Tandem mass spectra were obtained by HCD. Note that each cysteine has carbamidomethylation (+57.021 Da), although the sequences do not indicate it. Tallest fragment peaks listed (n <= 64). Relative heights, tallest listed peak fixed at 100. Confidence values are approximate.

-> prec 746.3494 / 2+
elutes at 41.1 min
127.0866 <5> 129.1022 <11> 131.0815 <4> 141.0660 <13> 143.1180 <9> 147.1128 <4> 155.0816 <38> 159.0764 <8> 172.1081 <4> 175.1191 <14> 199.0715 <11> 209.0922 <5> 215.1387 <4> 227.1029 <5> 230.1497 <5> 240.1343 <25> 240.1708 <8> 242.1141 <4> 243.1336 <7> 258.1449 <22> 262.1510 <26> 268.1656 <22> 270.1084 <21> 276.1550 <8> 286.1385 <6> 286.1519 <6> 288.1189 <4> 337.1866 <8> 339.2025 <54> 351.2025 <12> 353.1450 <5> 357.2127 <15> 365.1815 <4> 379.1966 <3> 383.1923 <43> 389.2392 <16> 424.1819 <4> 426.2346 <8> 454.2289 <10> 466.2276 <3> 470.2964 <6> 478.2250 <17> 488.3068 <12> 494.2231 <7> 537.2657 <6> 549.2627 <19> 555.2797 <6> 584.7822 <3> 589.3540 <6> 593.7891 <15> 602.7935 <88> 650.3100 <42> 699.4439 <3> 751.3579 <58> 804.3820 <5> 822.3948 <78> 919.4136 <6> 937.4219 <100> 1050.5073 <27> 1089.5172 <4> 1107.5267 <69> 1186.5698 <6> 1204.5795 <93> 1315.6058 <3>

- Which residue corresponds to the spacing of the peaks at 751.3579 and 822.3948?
  Observed difference: 71.0369. Matching residue: alanine (A). Residue mass: 71.0371.

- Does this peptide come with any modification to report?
  Modifications to report: none.

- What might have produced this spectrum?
  ASEPGLDATTASESR, 0.99

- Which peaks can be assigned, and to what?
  {"175.1191": "y(1)+", "262.1510": "y(2)+", "478.2250": "y(4)+", "549.2627": "y(5)+", "650.3100": "y(6)+", "751.3579": "y(7)+", "822.3948": "y(8)+", "937.4219": "y(9)+", "1050.5073": "y(10)+", "1107.5267": "y(11)+", "1204.5795": "y(12)+", "602.7935": "y(12)++", "159.0764": "b(2)+", "288.1189": "b(3)+", "555.2797": "b(6)+", "804.3820": "y(8)-H2O+", "919.4136": "y(9)-H2O+", "1089.5172": "y(11)-H2O+", "1186.5698": "y(12)-H2O+", "593.7891": "y(12)-H2O++", "1315.6058": "y(13)-H2O+", "141.0660": "b(2)-H2O+", "270.1084": "b(3)-H2O+", "424.1819": "b(5)-H2O+", "537.2657": "b(6)-H2O+", "131.0815": "a(2)+", "127.0866": "internal PG-CO", "155.0816": "internal PG", "209.0922": "internal EP-H2O", "227.1029": "internal EP", "268.1656": "internal PGL", "286.1385": "internal GLD", "383.1923": "internal PGLD", "454.2289": "internal PGLDA"}

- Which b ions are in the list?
  b2, b3 and b6.